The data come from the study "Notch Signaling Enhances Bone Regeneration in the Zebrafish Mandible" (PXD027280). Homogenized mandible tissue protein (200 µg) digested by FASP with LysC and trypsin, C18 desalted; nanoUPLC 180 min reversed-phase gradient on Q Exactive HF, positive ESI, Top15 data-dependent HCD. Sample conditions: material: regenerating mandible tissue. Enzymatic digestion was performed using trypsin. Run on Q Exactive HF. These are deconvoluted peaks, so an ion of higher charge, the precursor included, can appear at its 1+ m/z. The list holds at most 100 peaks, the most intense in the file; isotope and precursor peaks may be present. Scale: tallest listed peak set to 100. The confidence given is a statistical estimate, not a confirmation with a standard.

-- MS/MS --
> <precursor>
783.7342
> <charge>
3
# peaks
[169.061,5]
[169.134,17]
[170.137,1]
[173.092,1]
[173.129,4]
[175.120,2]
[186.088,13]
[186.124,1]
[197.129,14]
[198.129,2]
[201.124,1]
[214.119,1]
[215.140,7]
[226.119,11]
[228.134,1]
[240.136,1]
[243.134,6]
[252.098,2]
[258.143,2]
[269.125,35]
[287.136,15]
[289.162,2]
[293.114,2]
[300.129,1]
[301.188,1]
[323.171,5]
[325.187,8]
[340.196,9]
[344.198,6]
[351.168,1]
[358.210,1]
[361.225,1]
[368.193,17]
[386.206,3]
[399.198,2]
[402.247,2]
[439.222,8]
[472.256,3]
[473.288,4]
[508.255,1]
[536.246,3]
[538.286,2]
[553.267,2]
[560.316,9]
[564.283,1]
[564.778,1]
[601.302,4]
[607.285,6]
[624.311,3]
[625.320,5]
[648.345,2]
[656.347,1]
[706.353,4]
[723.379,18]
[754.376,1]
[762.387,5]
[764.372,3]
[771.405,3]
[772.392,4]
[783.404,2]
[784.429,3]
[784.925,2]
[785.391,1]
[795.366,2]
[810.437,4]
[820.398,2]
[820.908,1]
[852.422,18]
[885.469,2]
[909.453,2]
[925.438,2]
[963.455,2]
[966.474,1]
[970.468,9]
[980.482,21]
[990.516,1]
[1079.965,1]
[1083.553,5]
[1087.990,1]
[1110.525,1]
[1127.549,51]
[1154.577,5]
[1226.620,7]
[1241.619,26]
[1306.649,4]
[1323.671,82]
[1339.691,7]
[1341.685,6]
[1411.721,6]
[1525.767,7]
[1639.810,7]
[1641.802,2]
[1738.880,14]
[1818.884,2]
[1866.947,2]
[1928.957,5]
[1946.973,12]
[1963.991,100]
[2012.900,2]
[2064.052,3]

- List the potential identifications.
  GQTVPQVNNAVSALC[Carbamidomethyl]K[Carbamidomethyl]SVYEK 90%

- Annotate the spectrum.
  1963.991 y17; 1323.671 y11-NH3; 269.125 b3-H2O; 1241.619 y10; 169.134 int(VP-CO); 368.193 b4-H2O; 287.136 b3; 1738.880 y15; 197.129 int(VP); 186.088 b2; 1946.973 y17-NH3; 226.119 int(PQ); 970.468 y7; 439.222 y3; 325.187 int(VPQ); 1639.810 y14; 1525.767 y13; 1411.721 y12; 1083.553 y8; 625.320 y5; 1154.577 y9; 169.061 b2-NH3; 810.437 y6; 173.129 int(TV-CO); 624.311 int(PQVNNA); 386.206 b4; 258.143 y2-H2O; 820.398 y14²⁺; 1866.947 y16; 293.114 int(YE); 399.198 int(VNNA); 538.286 y4; 214.119 int(VN); 300.129 int(NNA); 170.137 int(VP-CO) 13C; 754.376 y13-H2O²⁺; 228.134 int(QV); 358.210 a4; 186.124 int(VN-CO); 201.124 int(TV)

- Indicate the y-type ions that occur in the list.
  y3, y4, y5, y6, y7, y8, y9, y10, y12, y13, y14, y15, y16 and y17.